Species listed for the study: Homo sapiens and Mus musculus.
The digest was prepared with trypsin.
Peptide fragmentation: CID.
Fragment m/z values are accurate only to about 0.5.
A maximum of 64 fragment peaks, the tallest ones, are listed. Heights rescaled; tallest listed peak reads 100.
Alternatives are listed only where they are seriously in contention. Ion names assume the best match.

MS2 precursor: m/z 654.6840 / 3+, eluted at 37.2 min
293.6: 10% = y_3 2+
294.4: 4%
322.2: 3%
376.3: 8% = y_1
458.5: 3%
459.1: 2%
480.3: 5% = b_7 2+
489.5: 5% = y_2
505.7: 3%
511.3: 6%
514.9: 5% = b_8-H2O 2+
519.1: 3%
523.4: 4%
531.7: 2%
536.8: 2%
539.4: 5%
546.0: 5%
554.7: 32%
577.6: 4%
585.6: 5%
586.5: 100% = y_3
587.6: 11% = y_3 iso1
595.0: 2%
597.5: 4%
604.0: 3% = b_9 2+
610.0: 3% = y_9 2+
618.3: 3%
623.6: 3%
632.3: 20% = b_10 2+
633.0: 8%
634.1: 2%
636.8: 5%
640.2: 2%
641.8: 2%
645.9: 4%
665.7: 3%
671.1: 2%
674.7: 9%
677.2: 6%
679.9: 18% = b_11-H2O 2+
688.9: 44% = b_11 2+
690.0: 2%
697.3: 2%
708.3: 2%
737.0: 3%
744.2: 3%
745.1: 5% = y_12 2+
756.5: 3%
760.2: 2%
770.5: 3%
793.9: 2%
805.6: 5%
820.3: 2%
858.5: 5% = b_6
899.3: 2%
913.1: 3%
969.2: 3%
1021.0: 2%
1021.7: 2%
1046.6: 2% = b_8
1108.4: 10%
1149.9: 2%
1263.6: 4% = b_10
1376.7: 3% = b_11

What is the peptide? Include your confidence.
(tmt)-EDQAANTSC(cam)GLPLK(tmt)
Estimated confidence: 0.99